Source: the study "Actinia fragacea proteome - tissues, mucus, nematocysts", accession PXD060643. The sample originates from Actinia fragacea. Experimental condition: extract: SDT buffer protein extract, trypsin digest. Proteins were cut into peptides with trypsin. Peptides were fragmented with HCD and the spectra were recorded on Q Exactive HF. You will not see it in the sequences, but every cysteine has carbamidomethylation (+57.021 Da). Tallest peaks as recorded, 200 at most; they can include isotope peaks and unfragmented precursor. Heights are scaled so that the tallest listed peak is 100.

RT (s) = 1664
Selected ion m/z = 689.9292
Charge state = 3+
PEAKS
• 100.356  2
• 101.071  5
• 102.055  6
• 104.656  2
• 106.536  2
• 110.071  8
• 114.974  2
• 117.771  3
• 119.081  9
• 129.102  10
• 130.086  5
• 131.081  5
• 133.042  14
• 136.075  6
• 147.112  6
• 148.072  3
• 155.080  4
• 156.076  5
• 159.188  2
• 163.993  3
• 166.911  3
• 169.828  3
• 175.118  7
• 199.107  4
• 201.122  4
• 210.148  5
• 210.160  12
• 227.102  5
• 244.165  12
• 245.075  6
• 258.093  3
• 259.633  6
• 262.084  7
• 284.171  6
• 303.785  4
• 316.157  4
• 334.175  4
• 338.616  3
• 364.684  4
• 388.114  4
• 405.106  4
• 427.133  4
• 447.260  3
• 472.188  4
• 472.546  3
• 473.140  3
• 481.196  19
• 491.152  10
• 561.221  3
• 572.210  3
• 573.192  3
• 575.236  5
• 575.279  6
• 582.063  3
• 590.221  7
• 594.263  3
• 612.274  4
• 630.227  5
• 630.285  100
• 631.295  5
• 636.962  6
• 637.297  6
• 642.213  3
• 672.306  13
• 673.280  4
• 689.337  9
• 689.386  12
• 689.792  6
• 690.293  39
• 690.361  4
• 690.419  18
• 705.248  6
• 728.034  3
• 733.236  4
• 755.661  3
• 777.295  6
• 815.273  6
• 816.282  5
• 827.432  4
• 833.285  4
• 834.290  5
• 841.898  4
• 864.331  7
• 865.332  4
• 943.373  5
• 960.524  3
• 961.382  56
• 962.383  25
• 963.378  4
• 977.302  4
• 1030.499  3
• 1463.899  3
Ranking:
* TCNDVDECIPSSDCMHK - 99%
Mods: only the fixed ones; Formula: C79H126N24O33S4; Calculated monoisotopic mass: 2066.7802 Da; Precursor neutral mass: 2066.766 Da
Fragment ions: y1 at 147.112, y2 at 284.171, y4 at 575.236, y6 at 777.295, y7 at 864.331, y8 at 961.382, y8++ at 481.196, b2 at 262.084, b4 at 491.152, b5 at 590.221, b6 at 705.248, b7 at 834.290, y1-H2O at 129.102, y1-NH3 at 130.086, y8-H2O at 943.373, y8-H2O++ at 472.188, b4-H2O at 473.140, b5-H2O at 572.210, b5-NH3 at 573.192, int. DEC at 405.106, immonium E at 102.055, immonium H at 110.071, immonium C(cam) at 133.042, y7 13C at 865.332, y8 13C at 962.383, y8 13C2 at 963.378